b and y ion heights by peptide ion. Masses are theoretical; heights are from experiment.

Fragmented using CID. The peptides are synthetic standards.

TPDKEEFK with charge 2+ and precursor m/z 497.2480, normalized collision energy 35
Mz = 446.724, rel = 999, ann = y7++
Mz = 398.198, rel = 483, ann = y6++
Mz = 294.181, rel = 405, ann = y2
Mz = 700.315, rel = 391, ann = b6
Mz = 847.383, rel = 352, ann = b7
Mz = 795.388, rel = 295, ann = y6
Mz = 680.361, rel = 237, ann = y5
Mz = 423.224, rel = 145, ann = y3
Mz = 552.266, rel = 143, ann = y4
Mz = 314.135, rel = 110, ann = b3
Mz = 442.230, rel = 86, ann = b4
Mz = 571.272, rel = 82, ann = b5
Mz = 199.108, rel = 80, ann = b2
Mz = 424.195, rel = 60, ann = b7++
Mz = 147.113, rel = 46, ann = y1
Mz = 340.684, rel = 41, ann = y5++
Mz = 892.441, rel = 39, ann = y7
Mz = 286.140, rel = 6, ann = b5++

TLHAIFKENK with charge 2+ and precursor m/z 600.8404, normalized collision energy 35
Mz = 493.775, rel = 999, ann = y8++
Mz = 536.319, rel = 337, ann = b5
Mz = 849.483, rel = 319, ann = y7
Mz = 778.446, rel = 220, ann = y6
Mz = 665.362, rel = 191, ann = y5
Mz = 940.525, rel = 178, ann = b8
Mz = 352.198, rel = 167, ann = b3
Mz = 423.235, rel = 145, ann = b4
Mz = 261.156, rel = 125, ann = y2
Mz = 470.766, rel = 122, ann = b8++
Mz = 527.788, rel = 91, ann = b9++
Mz = 986.542, rel = 82, ann = y8
Mz = 683.388, rel = 77, ann = b6
Mz = 518.293, rel = 76, ann = y4
Mz = 1054.568, rel = 72, ann = b9
Mz = 550.317, rel = 57, ann = y9++
Mz = 811.482, rel = 41, ann = b7
Mz = 390.198, rel = 41, ann = y3
Mz = 406.245, rel = 32, ann = b7++
Mz = 425.245, rel = 29, ann = y7++
Mz = 342.197, rel = 25, ann = b6++
Mz = 215.139, rel = 19, ann = b2
Mz = 333.184, rel = 6, ann = y5++
Mz = 1099.626, rel = 2, ann = y9

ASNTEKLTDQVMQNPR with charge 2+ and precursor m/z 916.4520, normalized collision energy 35
Mz = 872.441, rel = 999, ann = y7
Mz = 1088.515, rel = 749, ann = y9
Mz = 1088.522, rel = 749, ann = b10
Mz = 1201.599, rel = 587, ann = y10
Mz = 960.463, rel = 574, ann = b9
Mz = 744.382, rel = 361, ann = y6
Mz = 744.389, rel = 361, ann = b7
Mz = 645.314, rel = 301, ann = y5
Mz = 987.468, rel = 290, ann = y8
Mz = 1329.694, rel = 206, ann = y11
Mz = 665.351, rel = 104, ann = y11++
Mz = 1560.732, rel = 92, ann = b14
Mz = 514.273, rel = 89, ann = y4
Mz = 845.436, rel = 89, ann = b8
Mz = 837.417, rel = 87, ann = y14++
Mz = 1187.590, rel = 79, ann = b11
Mz = 386.215, rel = 73, ann = y3
Mz = 780.396, rel = 69, ann = y13++
Mz = 780.870, rel = 69, ann = b14++
Mz = 1446.689, rel = 66, ann = b13
Mz = 1458.737, rel = 55, ann = y12
Mz = 503.210, rel = 52, ann = b5
Mz = 1318.631, rel = 41, ann = b12
Mz = 729.872, rel = 39, ann = y12++
Mz = 272.172, rel = 37, ann = y2
Mz = 829.396, rel = 33, ann = b15++
Mz = 631.305, rel = 32, ann = b6
Mz = 880.933, rel = 31, ann = y15++
Mz = 374.167, rel = 16, ann = b4
Mz = 1559.785, rel = 10, ann = y13
Mz = 273.119, rel = 6, ann = b3
Mz = 423.222, rel = 6, ann = b8++
Mz = 1657.785, rel = 5, ann = b15
Mz = 601.303, rel = 3, ann = y10++
Mz = 594.299, rel = 2, ann = b11++
Mz = 659.819, rel = 2, ann = b12++
Mz = 494.237, rel = 1, ann = y8++
Mz = 1673.828, rel = 1, ann = y14

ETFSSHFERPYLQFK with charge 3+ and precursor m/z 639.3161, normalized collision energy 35
Mz = 726.375, rel = 999, ann = y11++
Mz = 682.859, rel = 996, ann = y10++
Mz = 614.330, rel = 948, ann = y9++
Mz = 552.230, rel = 660, ann = b5
Mz = 476.274, rel = 346, ann = y7++
Mz = 795.440, rel = 314, ann = y6
Mz = 540.795, rel = 208, ann = y8++
Mz = 561.254, rel = 126, ann = b9++
Mz = 294.181, rel = 94, ann = y2
Mz = 398.224, rel = 80, ann = y6++
Mz = 535.324, rel = 49, ann = y4
Mz = 231.098, rel = 48, ann = b2
Mz = 811.884, rel = 45, ann = b13++
Mz = 698.387, rel = 31, ann = y5
Mz = 747.854, rel = 29, ann = b12++
Mz = 689.289, rel = 28, ann = b6
Mz = 378.166, rel = 26, ann = b3
Mz = 465.198, rel = 21, ann = b4
Mz = 422.240, rel = 20, ann = y3
Mz = 965.400, rel = 18, ann = b8
Mz = 951.541, rel = 10, ann = y7
Mz = 268.166, rel = 6, ann = y4++
Mz = 691.312, rel = 5, ann = b11++
Mz = 345.148, rel = 5, ann = b6++
Mz = 483.204, rel = 4, ann = b8++
Mz = 1080.584, rel = 2, ann = y8

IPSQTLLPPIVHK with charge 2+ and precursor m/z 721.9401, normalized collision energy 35
Mz = 690.430, rel = 999, ann = y6
Mz = 640.366, rel = 278, ann = b6
Mz = 803.514, rel = 268, ann = y7
Mz = 753.451, rel = 220, ann = b7
Mz = 665.398, rel = 211, ann = y12++
Mz = 648.887, rel = 136, ann = b12++
Mz = 916.598, rel = 130, ann = y8
Mz = 1159.708, rel = 111, ann = b11
Mz = 1017.646, rel = 105, ann = y9
Mz = 527.282, rel = 89, ann = b5
Mz = 1060.640, rel = 63, ann = b10
Mz = 1232.736, rel = 61, ann = y11
Mz = 509.326, rel = 53, ann = y9++
Mz = 383.240, rel = 44, ann = y3
Mz = 616.872, rel = 39, ann = y11++
Mz = 426.235, rel = 38, ann = b4
Mz = 284.172, rel = 32, ann = y2
Mz = 1296.767, rel = 31, ann = b12
Mz = 593.377, rel = 29, ann = y5
Mz = 298.176, rel = 15, ann = b3
Mz = 1145.704, rel = 13, ann = y10
Mz = 573.356, rel = 13, ann = y10++
Mz = 947.556, rel = 13, ann = b9
Mz = 850.503, rel = 11, ann = b8
Mz = 496.324, rel = 6, ann = y4
Mz = 211.144, rel = 5, ann = b2
Mz = 1329.789, rel = 2, ann = y12
Mz = 402.261, rel = 1, ann = y7++

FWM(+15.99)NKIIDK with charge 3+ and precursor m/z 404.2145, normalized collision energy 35
Mz = 532.284, rel = 999, ann = y8++
Mz = 532.765, rel = 999, ann = b8++
Mz = 439.244, rel = 553, ann = y7++
Mz = 375.224, rel = 199, ann = y3
Mz = 362.168, rel = 147, ann = b5++
Mz = 334.155, rel = 129, ann = b2
Mz = 488.308, rel = 89, ann = y4
Mz = 365.727, rel = 75, ann = y6++
Mz = 244.658, rel = 68, ann = y4++
Mz = 147.113, rel = 60, ann = y1
Mz = 262.140, rel = 54, ann = y2
Mz = 723.328, rel = 46, ann = b5
Mz = 475.252, rel = 44, ann = b7++
Mz = 418.710, rel = 43, ann = b6++
Mz = 308.705, rel = 22, ann = y5++
Mz = 836.412, rel = 22, ann = b6
Mz = 595.233, rel = 19, ann = b4
Mz = 481.190, rel = 17, ann = b3
Mz = 616.403, rel = 14, ann = y5
Mz = 730.446, rel = 5, ann = y6
Mz = 188.116, rel = 5, ann = y3++
Mz = 877.481, rel = 3, ann = y7
Mz = 949.496, rel = 2, ann = b7

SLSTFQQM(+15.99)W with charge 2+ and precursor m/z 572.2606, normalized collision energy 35
Mz = 480.191, rel = 999, ann = y3
Mz = 939.424, rel = 728, ann = b8
Mz = 205.097, rel = 582, ann = y1
Mz = 608.250, rel = 522, ann = y4
Mz = 536.271, rel = 516, ann = b5
Mz = 664.330, rel = 399, ann = b6
Mz = 755.318, rel = 276, ann = y5
Mz = 352.133, rel = 239, ann = y2
Mz = 792.389, rel = 191, ann = b7
Mz = 943.398, rel = 139, ann = y7
Mz = 856.366, rel = 138, ann = y6
Mz = 288.155, rel = 121, ann = b3
Mz = 389.203, rel = 94, ann = b4
Mz = 201.123, rel = 89, ann = b2
Mz = 1056.482, rel = 5, ann = y8

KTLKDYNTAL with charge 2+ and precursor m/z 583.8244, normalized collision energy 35
Mz = 518.277, rel = 999, ann = b9++
Mz = 1038.547, rel = 351, ann = y9
Mz = 471.329, rel = 149, ann = b4
Mz = 863.462, rel = 147, ann = b7
Mz = 482.759, rel = 128, ann = b8++
Mz = 964.510, rel = 120, ann = b8
Mz = 937.499, rel = 112, ann = y8
Mz = 343.234, rel = 106, ann = b3
Mz = 749.419, rel = 90, ann = b6
Mz = 824.415, rel = 68, ann = y7
Mz = 432.235, rel = 63, ann = b7++
Mz = 203.139, rel = 49, ann = y2
Mz = 1035.547, rel = 41, ann = b9
Mz = 230.150, rel = 27, ann = b2
Mz = 469.253, rel = 23, ann = y8++
Mz = 304.187, rel = 21, ann = y3
Mz = 418.230, rel = 15, ann = y4
Mz = 375.213, rel = 12, ann = b6++
Mz = 519.777, rel = 11, ann = y9++
Mz = 696.320, rel = 8, ann = y6
Mz = 586.356, rel = 3, ann = b5

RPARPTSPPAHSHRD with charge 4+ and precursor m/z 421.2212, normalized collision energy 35
Mz = 516.947, rel = 999, ann = b14+++
Mz = 516.291, rel = 524, ann = b10++
Mz = 383.720, rel = 483, ann = b7++
Mz = 410.196, rel = 459, ann = y7++
Mz = 514.237, rel = 379, ann = y4
Mz = 502.239, rel = 296, ann = y9++
Mz = 390.216, rel = 205, ann = b11+++
Mz = 401.195, rel = 178, ann = y11+++
Mz = 326.152, rel = 139, ann = y5++
Mz = 584.820, rel = 101, ann = b11++
Mz = 509.259, rel = 100, ann = y14+++
Mz = 241.153, rel = 96, ann = b4++
Mz = 241.449, rel = 96, ann = y6+++
Mz = 427.205, rel = 88, ann = y3
Mz = 458.723, rel = 54, ann = y8++
Mz = 134.045, rel = 49, ann = y1
Mz = 325.198, rel = 47, ann = b3
Mz = 257.622, rel = 43, ann = y4++
Mz = 601.289, rel = 40, ann = y11++
Mz = 273.800, rel = 39, ann = y7+++
Mz = 476.908, rel = 31, ann = y13+++
Mz = 651.296, rel = 30, ann = y5
Mz = 819.386, rel = 29, ann = y7
Mz = 368.844, rel = 28, ann = y10+++
Mz = 306.151, rel = 24, ann = y8+++
Mz = 254.161, rel = 21, ann = b2
Mz = 628.336, rel = 20, ann = b12++
Mz = 722.333, rel = 18, ann = y6
Mz = 340.204, rel = 17, ann = b6++
Mz = 214.106, rel = 16, ann = y3++
Mz = 916.438, rel = 13, ann = y8
Mz = 217.770, rel = 12, ann = y5+++
Mz = 432.246, rel = 11, ann = b8++
Mz = 361.670, rel = 11, ann = y6++
Mz = 320.851, rel = 10, ann = b9+++
Mz = 335.162, rel = 8, ann = y9+++
Mz = 227.138, rel = 8, ann = b6+++
Mz = 193.456, rel = 6, ann = b5+++

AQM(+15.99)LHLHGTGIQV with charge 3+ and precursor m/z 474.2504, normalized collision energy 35
Mz = 588.303, rel = 999, ann = b11++
Mz = 452.727, rel = 169, ann = b8++
Mz = 597.281, rel = 115, ann = b5
Mz = 574.320, rel = 103, ann = y6
Mz = 531.761, rel = 72, ann = b10++
Mz = 246.145, rel = 44, ann = y2
Mz = 460.222, rel = 26, ann = b4
Mz = 424.216, rel = 18, ann = b7++
Mz = 611.324, rel = 14, ann = y11++
Mz = 503.250, rel = 9, ann = b9++
Mz = 359.229, rel = 8, ann = y3
Mz = 299.144, rel = 8, ann = b5++
Mz = 200.103, rel = 7, ann = b2
Mz = 537.806, rel = 5, ann = y10++
Mz = 847.424, rel = 5, ann = b7
Mz = 356.193, rel = 4, ann = y7++
Mz = 710.365, rel = 4, ann = b6
Mz = 711.378, rel = 4, ann = y7
Mz = 416.250, rel = 3, ann = y4
Mz = 481.264, rel = 3, ann = y9++
Mz = 517.298, rel = 1, ann = y5
Mz = 347.138, rel = 1, ann = b3
Mz = 824.462, rel = 1, ann = y8
Mz = 1062.515, rel = 1, ann = b10
Mz = 1175.599, rel = 1, ann = b11
Mz = 904.446, rel = 1, ann = b8
Mz = 1005.493, rel = 1, ann = b9
Mz = 675.353, rel = 1, ann = y12++